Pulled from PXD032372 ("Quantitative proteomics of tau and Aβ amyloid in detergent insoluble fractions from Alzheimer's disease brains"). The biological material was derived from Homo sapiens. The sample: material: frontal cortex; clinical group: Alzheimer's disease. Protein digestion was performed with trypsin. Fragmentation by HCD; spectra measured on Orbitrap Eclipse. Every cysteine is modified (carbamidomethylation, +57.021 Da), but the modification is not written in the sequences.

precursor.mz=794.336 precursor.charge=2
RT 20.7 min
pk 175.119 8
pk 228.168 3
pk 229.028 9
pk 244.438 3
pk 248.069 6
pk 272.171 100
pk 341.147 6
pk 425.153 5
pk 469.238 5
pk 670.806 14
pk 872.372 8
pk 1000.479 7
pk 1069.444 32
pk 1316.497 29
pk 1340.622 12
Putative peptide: SCPGADKGPDTDDPR
Probability correct: 90%
Competing matches: none
Mods: only the fixed ones
Theoretical neutral mass: 1586.6631 Da
Matched intensity: 71%
Bonds covered: 4 of 14
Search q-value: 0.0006
Protein: Protein kinase C alpha type (PRKCA, P17252)
Position in protein: 85-99
Organism: Homo sapiens
Cleavage: one end was not made by the enzyme
Residues whose order the peaks leave open: S1-C2, P3-K7, G8-D13
Fragment assignments:
* 175.119 = y1
* 272.171 = y2
* 872.372 = y8
* 670.806 = y13^2
* 248.069 = b2
* 1316.497 = b13
* 341.147 = internal PGAD
* 469.238 = internal PGADK